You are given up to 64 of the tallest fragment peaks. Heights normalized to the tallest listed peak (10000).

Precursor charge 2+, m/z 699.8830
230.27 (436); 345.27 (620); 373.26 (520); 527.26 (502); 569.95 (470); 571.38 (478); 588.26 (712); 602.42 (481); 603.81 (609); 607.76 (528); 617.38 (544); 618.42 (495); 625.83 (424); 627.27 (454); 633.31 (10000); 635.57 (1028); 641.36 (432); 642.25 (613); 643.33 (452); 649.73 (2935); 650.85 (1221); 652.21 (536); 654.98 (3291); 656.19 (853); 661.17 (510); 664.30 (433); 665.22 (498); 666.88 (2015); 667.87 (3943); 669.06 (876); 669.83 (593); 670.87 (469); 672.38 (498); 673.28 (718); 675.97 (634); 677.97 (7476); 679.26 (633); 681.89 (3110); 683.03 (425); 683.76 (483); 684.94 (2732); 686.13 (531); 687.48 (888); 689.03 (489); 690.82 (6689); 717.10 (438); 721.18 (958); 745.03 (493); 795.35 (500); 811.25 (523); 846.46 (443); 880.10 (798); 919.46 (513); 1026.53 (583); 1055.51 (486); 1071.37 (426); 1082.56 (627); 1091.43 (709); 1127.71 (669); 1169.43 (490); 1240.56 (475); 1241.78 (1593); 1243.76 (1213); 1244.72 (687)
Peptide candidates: {"[+229.1629]-SYAK[+42.0106]FSATPR": "very strong, 98%"}
Molecular formula: C61[13C]4H100N15[15N]O18; Calculated monoisotopic mass: 1397.7506 Da; Mass error: +0.6 ppm; Share of listed intensity explained: 22%; Bonds covered: 3 of 9; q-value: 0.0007; Species: Homo sapiens; Observed mass: 1397.751 Da; Order not shown by the fragments: S1-Y2, A3-K4, F5-A7, T8-R10
Assignments: 661.17 [y6-NH3]; 677.97 [y6]; 690.82 [parent-H2O^2+]; 721.18 [b4]; 919.46 [y8]; 1026.53 [b7]

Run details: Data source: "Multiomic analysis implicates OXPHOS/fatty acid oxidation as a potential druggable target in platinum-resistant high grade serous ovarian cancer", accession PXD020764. The sample was prepared from Homo sapiens. Proteins were digested with trypsin. Which instrument and fragmentation? Orbitrap Fusion and CID. The fragment scans are low resolution (about ±0.5 m/z).